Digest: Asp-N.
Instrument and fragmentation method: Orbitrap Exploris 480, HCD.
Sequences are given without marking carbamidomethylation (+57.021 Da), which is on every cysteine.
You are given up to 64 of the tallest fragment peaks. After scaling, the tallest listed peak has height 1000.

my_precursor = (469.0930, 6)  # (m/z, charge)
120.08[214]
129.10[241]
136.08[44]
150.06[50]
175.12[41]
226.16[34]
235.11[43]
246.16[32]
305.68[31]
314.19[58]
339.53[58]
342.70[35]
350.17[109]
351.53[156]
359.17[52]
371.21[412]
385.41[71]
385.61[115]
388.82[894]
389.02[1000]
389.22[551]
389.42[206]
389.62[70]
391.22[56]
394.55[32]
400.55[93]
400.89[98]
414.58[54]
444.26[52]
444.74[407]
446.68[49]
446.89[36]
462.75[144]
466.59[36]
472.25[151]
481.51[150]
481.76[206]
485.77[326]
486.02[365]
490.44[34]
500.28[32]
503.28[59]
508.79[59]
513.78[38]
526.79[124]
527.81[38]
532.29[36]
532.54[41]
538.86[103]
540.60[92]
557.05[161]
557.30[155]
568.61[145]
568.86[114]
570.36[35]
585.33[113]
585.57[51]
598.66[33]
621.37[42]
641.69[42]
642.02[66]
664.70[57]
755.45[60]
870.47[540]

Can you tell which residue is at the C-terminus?
Arginine, written R.

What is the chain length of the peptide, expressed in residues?
25 residues long.

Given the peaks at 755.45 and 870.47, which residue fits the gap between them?
They sit 115.02 apart, and that matches aspartate (D) (residue mass 115.03).

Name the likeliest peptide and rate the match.
  DRSLLVADPRRCEPKKFGGPGARAR (prob. 99%)

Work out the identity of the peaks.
[(870.47, "b8"), (371.21, "y8^2+"), (444.74, "y9^2+"), (120.08, "Imm-F"), (472.25, "b4"), (755.45, "b7"), (508.79, "y10^2+"), (314.19, "y6^2+"), (339.53, "y10^3+"), (414.58, "y12^3+"), (359.17, "b3"), (444.26, "a4"), (621.37, "y12^2+"), (175.12, "y1"), (598.66, "b15^3+"), (500.28, "y10-17^2+"), (246.16, "y2"), (305.68, "y6-17^2+")]